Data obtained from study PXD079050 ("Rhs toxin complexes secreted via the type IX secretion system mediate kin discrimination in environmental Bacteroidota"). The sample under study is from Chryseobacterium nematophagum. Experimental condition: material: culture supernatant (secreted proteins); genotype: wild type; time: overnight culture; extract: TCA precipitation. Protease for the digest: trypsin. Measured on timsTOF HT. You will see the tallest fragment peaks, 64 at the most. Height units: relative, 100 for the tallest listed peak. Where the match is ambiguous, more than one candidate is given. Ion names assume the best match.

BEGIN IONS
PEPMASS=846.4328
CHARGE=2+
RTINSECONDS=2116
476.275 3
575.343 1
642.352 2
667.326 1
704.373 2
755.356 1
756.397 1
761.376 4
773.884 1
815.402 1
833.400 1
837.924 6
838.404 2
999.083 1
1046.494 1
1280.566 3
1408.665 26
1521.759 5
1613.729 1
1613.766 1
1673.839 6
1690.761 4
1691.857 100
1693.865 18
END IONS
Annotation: 476.275 -> y4, 575.343 -> y5, 704.373 -> y6, 1280.566 -> y11, 1408.665 -> y12, 1521.759 -> y13, 761.376 -> y13++, 642.352 -> b6, 756.397 -> b7, 837.924 -> parent-NH3++, 1691.857 -> parent
Rank 1: GLIKN(deam)DNTMEVTDLK
ID confidence: 0.90
PTMs: deamidation on N5; Error: +3.7 ppm; Share of listed intensity explained: 79%; Bond coverage: 8 of 14; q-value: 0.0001; Measured neutral mass: 1690.851 Da